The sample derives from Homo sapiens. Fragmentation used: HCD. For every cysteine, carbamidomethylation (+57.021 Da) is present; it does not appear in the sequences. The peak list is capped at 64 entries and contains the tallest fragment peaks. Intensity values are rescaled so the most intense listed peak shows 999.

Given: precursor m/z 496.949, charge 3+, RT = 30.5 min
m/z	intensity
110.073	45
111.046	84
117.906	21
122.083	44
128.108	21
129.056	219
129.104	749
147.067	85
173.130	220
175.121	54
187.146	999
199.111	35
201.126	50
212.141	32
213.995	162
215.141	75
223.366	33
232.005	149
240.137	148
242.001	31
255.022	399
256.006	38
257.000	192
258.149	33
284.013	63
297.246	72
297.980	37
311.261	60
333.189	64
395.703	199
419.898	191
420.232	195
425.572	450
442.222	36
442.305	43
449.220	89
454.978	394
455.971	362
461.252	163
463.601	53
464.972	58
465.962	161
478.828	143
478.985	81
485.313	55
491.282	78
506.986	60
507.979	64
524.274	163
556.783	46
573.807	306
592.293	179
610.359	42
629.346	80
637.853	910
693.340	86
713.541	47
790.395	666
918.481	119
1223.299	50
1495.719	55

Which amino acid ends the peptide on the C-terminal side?
Arginine (R)

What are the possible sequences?
TIKVEKPTMQASR [high, 99%]

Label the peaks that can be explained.
a(2) (187.15); y(11)++ (637.85); y(7) (790.40); y(11)+++ (425.57); y(10)++ (573.81); y(7)++ (395.70); y(5) (592.29); y(9)++ (524.27); y(4) (461.25); int EK-H2O (240.14); y(8) (918.48); y(6) (693.34); y(11)-NH3++ (629.35); precursor-NH3+++ (491.28); b(2) (215.14); y(3) (333.19); int KVEK (485.31); y(1) (175.12); b(4) (442.31); int PT (199.11); int EK (258.15)